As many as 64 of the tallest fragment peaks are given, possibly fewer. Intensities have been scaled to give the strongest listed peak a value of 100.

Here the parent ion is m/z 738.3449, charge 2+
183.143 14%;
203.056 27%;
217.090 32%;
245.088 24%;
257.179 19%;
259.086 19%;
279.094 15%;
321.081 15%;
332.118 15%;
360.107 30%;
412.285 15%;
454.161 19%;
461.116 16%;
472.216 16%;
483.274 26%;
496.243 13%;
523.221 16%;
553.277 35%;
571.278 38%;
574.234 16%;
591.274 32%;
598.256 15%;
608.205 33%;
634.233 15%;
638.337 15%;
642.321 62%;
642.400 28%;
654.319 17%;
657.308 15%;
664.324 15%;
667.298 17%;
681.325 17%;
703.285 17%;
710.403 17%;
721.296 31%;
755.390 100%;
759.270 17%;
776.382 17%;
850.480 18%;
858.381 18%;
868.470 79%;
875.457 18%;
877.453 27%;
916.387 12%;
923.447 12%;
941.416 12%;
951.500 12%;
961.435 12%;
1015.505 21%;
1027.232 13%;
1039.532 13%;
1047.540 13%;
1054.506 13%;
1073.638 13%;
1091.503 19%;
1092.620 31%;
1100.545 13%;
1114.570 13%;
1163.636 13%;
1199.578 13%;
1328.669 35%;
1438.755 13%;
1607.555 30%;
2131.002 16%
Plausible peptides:
#1 [Acetyl]-ADDKVAILTDDEE - 0.99
Modifications: acetylation on the N-terminus
Formula: C61H98N14O28
Intensity explained: 43%
Cleavages seen: 7 of 12
Protein's organism: Homo sapiens
Neutral mass: 1474.675 Da
Residues the ladder does not order: A1-K4, T9-D11
Peak annotations: 608.205 -> y5 | 721.296 -> y6 +L | 472.216 -> b4 | 571.278 -> b5 +V | 642.321 -> b6 +A | 755.390 -> b7 +I | 868.470 -> b8 +L | 1199.578 -> b11 +TDD | 1328.669 -> b12 +E | 259.086 -> y2-H2O | 703.285 -> y6-H2O | 1114.570 -> y10-H2O | 553.277 -> b5-H2O | 850.480 -> b8-H2O | 951.500 -> b9-H2O | 591.274 -> b11-H2O^2 | 332.118 -> int(TDD) | 360.107 -> int(DDE)

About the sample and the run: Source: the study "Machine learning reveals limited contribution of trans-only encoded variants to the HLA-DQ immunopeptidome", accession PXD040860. This one is from Homo sapiens. Sample conditions: run type: fraction series; strain: IHW09031; material: HLA-homozygous B lymphoblastoid cells; medium: RPMI with 15% fetal bovine serum and sodium pyruvate; extract: HLA-DQ-bound peptides (SPVL3 antibody affinity eluate); fraction: RP-HPLC fraction 20. Digestion: none; peptides measured without protease treatment. Instrument for these spectra: TripleTOF 5600.